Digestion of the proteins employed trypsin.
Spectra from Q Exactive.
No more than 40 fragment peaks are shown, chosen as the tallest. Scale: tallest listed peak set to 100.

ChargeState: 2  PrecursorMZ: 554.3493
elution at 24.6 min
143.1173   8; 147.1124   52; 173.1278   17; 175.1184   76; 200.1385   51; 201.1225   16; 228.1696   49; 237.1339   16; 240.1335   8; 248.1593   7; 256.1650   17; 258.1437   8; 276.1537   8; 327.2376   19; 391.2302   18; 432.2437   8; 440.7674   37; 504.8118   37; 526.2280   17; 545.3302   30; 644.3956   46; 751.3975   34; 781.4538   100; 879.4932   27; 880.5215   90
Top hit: VKVHVLGVEK
Match probability: 99%
PTMs: none
Monoisotopic mass: 1106.6812 Da
Mass error: +2.6 ppm
Share of listed intensity explained: 65%
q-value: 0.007
Neutral mass: 1106.684 Da
Residues the ladder does not order: G7-V8
Assignments:
781.4538	y(7)
880.5215	y(8)
147.1124	y(1)
228.1696	b(2)
644.3956	y(6)
504.8118	y(9)++
440.7674	y(8)++
545.3302	y(5)
327.2376	b(3)
391.2302	y(7)++
237.1339	int(VH)
276.1537	y(2)
432.2437	y(4)
258.1437	y(2)-H2O